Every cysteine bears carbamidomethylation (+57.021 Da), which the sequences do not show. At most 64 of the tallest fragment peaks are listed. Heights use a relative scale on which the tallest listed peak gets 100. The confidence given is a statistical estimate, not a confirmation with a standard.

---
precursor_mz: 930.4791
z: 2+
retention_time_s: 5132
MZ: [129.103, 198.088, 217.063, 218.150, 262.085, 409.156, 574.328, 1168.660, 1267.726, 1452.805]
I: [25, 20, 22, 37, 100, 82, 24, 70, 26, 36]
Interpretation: M[Oxidation]NFGQVLETHLGWIAK
Probability correct: 90%
Mods: oxidation on M1 | Formula: C85H130N22O23S | Residues whose order the peaks leave open: M1-N2, G4-L11, G12-I14, A15-K16
Peak identities:
218.150 → y2
574.328 → y5
262.085 → b2
409.156 → b3
129.103 → y1-H2O
198.088 → b2-CH4SO

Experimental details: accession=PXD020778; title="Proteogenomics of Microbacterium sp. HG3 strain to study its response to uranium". Source organism: Microbacterium sp. The sample: strain: HG3. The peptides result from digestion with trypsin. The peptides were measured on Q Exactive HF.